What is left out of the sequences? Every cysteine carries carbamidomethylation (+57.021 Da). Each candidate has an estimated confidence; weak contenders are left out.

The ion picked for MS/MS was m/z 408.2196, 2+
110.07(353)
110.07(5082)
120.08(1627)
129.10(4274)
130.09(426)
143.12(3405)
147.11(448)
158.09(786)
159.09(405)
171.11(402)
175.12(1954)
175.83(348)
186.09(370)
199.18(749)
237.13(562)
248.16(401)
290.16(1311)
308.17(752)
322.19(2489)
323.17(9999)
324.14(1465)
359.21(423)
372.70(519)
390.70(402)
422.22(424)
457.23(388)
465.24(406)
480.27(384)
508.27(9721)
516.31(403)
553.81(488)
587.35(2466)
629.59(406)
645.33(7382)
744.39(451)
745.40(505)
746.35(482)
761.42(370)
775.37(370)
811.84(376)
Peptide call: AVHWFR 98%
Elemental formula: C40H54N12O7
Precursor mass error: +1.0 ppm
Bond coverage: 5 of 5
Protein match: Cryptochrome-1 (CRY1, Q16526)
Order not shown by the fragments: none
Fragment matches: 175.12 is y1, 322.19 is y2, 508.27 is y3, 645.33 is y4, 323.17 is y4++, 744.39 is y5, 372.70 is y5++, 171.11 is b2, 308.17 is b3, 158.09 is y1-NH3, 290.16 is b3-H2O, 143.12 is a2, 237.13 is VH internal, 324.14 is HW internal, 110.07 is imm. H, 120.08 is imm. F, 159.09 is imm. W

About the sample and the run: The sample derives from Homo sapiens. Fragmentation by HCD.